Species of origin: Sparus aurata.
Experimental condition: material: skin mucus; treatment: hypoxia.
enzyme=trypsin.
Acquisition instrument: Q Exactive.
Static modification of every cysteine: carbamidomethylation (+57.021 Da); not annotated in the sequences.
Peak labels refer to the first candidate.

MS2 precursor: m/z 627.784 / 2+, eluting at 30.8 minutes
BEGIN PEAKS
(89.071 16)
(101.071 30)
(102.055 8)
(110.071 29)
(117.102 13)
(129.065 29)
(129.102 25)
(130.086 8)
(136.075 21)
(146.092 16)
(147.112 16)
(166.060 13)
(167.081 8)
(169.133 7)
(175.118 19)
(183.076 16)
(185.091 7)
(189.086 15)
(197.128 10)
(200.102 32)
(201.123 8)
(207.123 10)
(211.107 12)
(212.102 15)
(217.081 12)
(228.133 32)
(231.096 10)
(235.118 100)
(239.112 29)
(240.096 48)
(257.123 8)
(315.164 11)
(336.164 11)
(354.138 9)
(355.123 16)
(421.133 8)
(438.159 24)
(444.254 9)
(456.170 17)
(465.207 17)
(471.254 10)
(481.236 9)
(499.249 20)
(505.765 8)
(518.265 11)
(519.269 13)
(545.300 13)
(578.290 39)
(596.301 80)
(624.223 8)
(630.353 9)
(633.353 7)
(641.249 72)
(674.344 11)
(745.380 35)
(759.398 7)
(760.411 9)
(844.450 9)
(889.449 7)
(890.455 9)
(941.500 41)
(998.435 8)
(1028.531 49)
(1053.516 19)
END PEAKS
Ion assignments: 101.07 [a1], 102.06 [Imm-E], 110.07 [Imm-H], 239.11 [b2-H2O], 240.10 [b2-NH3], 257.12 [b2], 336.16 [internal-PHT], 354.14 [b3-H2O], 355.12 [b3-NH3], 456.17 [b4-NH3], 465.21 [internal-PHTE], 481.24 [y4-H2O], 499.25 [y4], 578.29 [y5-H2O], 596.30 [y5], 641.25 [b6-H2O], 998.44 [y9]
Candidate peptides: {"QQDTADPHTEL": "strong, 90%"}
Theoretical neutral mass: 1253.5524 Da; Backbone bonds with an ion: 3 of 10; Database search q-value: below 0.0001; Protein: UDP-glucose ceramide glucosyltransferase-like 1 (UGGT1, A0A671YMB6); Residues: 1529-1539